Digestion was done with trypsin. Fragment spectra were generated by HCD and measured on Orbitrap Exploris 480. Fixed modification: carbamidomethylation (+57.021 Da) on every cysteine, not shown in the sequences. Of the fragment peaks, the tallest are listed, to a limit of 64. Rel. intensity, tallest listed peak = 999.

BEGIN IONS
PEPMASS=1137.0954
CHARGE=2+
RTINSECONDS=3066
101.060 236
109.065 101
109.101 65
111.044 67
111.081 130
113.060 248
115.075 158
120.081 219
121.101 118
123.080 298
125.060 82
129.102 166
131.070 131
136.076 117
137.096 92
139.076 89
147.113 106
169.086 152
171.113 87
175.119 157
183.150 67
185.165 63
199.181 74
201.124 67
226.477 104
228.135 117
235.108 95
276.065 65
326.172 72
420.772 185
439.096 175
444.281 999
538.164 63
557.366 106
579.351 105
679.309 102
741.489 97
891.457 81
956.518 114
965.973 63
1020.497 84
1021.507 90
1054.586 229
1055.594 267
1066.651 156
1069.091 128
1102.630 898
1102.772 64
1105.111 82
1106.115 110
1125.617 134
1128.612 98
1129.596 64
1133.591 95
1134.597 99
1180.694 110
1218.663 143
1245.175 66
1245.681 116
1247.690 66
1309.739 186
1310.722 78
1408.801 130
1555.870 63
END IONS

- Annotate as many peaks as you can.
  [(147.113, "y1"), (444.281, "y4"), (557.366, "y5"), (741.489, "y7"), (1066.651, "y10"), (1180.694, "y11"), (1309.739, "y12"), (1408.801, "y13"), (1555.870, "y14"), (228.135, "b2"), (129.102, "y1-H2O"), (326.172, "internal-PLD"), (120.081, "F immonium")]

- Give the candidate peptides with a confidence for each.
  INTQCTFVENPLDALIPSLK
Confidence: near certain